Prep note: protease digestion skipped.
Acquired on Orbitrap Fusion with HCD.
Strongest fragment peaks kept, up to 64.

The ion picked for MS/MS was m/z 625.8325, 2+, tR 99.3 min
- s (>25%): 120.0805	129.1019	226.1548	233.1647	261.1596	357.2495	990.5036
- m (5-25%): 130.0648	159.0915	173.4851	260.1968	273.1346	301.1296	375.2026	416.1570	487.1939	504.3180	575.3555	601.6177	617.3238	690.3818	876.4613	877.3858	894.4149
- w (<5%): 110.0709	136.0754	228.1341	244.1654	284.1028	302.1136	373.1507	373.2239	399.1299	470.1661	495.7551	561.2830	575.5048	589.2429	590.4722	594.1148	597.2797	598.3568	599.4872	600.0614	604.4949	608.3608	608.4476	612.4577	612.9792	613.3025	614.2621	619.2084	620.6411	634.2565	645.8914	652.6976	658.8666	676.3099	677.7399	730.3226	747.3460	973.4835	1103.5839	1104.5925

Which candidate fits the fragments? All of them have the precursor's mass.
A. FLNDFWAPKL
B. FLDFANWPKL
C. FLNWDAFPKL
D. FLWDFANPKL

C; FLNWDAFPKL.

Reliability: high, 99%
Ion assignments: 120.0805 Imm-F, 233.1647 a2, 357.2495 y3, 990.5036 y8, 226.1548 internal PK, 261.1596 b2, 690.3818 y6, 260.1968 y2, 876.4613 y7, 504.3180 y4, 301.1296 internal NW, 894.4149 b7, 416.1570 internal NWD, 617.3238 prec-NH3++, 375.2026 b3, 575.3555 y5, 487.1939 internal NWDA, 877.3858 b7-NH3, 273.1346 internal NW-CO, 159.0915 Imm-W, 747.3460 b6, 1104.5925 y9 iso1, 973.4835 y8-NH3, 730.3226 b6-NH3, 373.1507 internal WDA, 1103.5839 y9, 302.1136 internal WD, 495.7551 y8++, 561.2830 b4, 228.1341 internal LN, 373.2239 internal FPK, 676.3099 b5